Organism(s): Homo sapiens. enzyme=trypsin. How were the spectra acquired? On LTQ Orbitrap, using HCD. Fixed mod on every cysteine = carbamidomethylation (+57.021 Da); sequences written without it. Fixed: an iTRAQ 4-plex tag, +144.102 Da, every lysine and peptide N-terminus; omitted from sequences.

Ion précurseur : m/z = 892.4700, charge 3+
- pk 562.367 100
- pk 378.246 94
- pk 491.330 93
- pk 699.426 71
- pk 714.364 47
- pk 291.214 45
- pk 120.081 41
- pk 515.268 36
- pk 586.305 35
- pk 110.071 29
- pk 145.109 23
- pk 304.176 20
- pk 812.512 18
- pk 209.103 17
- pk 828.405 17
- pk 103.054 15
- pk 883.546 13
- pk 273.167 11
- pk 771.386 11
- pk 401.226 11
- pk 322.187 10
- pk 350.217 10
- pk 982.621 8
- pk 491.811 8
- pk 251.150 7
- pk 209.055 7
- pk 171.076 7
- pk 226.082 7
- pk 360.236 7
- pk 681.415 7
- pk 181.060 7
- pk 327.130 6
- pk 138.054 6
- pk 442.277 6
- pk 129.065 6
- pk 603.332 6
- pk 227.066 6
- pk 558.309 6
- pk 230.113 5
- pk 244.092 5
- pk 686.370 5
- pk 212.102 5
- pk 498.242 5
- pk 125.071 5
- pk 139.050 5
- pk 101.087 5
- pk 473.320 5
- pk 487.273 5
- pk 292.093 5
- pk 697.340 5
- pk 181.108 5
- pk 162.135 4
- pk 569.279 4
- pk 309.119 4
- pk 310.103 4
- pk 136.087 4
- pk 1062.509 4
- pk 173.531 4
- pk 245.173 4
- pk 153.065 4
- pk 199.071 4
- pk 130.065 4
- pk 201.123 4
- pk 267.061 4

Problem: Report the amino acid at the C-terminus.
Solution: Residue: lysine (K).

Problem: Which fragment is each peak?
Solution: y4 at 562.367, y2 at 378.246, y3 at 491.330, y5 at 699.426, b5 at 714.364, y1 at 291.214, imm(F) at 120.081, b3 at 515.268, b4 at 586.305, imm(H) at 110.071, tag ion at 145.109, y6 at 812.512, internal HA at 209.103, b7 at 828.405, y7 at 883.546, b1 at 273.167, b6 at 771.386, b2 at 401.226, internal ALH at 322.187, y5++ at 350.217, y8 at 982.621, y8++ at 491.811, internal LH at 251.150, y2-H2O at 360.236, y5-H2O at 681.415, y7++ at 442.277, a4 at 558.309, internal TQ at 230.113, internal QD at 244.092, a5 at 686.370, internal TQ-H2O at 212.102, b3-NH3 at 498.242, y3-H2O at 473.320, a3 at 487.273, b5-NH3 at 697.340, internal HA-CO at 181.108, b4-NH3 at 569.279, b9 at 1062.509, a1 at 245.173, internal TV at 201.123

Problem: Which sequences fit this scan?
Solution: QQNAQGGFSSTQDTVVALHALSK (very strong)

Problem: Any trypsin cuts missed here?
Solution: No missed sites.